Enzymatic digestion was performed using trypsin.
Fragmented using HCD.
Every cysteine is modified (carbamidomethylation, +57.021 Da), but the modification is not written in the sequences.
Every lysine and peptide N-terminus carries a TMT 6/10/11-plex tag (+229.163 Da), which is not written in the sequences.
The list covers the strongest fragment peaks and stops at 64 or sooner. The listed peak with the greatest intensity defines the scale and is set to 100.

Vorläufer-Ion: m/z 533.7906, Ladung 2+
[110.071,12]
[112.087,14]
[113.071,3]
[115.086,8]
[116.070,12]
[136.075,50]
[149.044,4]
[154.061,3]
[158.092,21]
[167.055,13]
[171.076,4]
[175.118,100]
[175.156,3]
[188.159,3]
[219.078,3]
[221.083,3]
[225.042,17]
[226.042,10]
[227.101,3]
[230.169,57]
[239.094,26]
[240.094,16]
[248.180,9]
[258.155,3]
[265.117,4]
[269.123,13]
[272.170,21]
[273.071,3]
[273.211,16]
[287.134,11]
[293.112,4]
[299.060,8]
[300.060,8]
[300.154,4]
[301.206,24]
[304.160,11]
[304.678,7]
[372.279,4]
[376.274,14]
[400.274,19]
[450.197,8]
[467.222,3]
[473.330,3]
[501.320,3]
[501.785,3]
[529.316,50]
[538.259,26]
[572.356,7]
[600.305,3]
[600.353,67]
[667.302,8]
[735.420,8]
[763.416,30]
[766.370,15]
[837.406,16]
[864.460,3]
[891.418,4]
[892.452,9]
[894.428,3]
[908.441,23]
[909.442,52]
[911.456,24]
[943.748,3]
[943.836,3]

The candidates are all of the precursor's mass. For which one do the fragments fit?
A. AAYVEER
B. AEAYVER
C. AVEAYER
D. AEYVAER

C, i.e. AVEAYER.

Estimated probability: 99%
Assigned peaks: y1 = 175.118, y2 = 304.160, y3 = 467.222, y4 = 538.259, y5 = 667.302, y6 = 766.370, b1 = 301.206, b2 = 400.274, b3 = 529.316, b4 = 600.353, b5 = 763.416, b6 = 892.452, y1-NH3 = 158.092, y2-NH3 = 287.134, y3-NH3 = 450.197, a1 = 273.211, a2 = 372.279, a3 = 501.320, a4 = 572.356, a5 = 735.420, a6 = 864.460, YE-CO internal = 265.117, YE internal = 293.112, VEA internal = 300.154, Imm-R-NH3 = 112.087, Imm-Y = 136.075, tag ion = 230.169